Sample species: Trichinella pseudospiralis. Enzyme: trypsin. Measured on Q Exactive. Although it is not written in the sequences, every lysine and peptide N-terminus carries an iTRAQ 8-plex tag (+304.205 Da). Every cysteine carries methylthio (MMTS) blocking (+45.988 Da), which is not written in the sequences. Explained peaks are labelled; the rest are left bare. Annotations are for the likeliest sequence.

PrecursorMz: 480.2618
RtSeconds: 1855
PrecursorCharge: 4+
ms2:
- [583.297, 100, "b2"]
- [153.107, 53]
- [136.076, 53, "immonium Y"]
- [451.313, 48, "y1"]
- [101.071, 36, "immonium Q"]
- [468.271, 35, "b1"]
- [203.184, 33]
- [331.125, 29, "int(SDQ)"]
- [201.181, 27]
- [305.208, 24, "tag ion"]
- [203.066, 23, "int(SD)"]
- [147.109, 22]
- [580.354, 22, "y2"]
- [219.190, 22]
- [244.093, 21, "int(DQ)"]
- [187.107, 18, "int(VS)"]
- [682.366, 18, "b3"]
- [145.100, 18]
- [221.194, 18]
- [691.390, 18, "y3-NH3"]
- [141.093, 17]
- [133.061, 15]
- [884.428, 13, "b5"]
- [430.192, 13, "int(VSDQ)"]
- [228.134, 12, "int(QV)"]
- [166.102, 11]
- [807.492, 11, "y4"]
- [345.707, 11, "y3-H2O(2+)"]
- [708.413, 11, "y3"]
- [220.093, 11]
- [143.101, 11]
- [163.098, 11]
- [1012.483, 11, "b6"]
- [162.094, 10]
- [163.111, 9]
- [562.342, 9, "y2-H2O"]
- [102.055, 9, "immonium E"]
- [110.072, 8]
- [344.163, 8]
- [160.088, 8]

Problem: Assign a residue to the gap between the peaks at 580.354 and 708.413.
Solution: A gap of 128.059 fits glutamine (Q), residue mass 128.059.

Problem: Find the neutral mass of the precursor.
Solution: It is 1917.018 Da, since (m/z − 1.00728) × 4 gives that value.

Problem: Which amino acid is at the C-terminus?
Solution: K, that is, lysine.

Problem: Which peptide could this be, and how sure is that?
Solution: YDVSDQVVQEK
Posterior probability: 99%

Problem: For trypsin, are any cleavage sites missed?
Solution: Missed sites: 0.

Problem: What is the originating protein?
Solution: Uncharacterized protein (T4B_3451, A0A0V1IHH8), residues 288 to 298 (other genes whose proteins hold it: 4).

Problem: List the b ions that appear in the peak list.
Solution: b1, b2, b3, b5 and b6.

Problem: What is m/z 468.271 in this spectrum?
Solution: m/z 468.271: b1, the first residue (Y), charge 1+.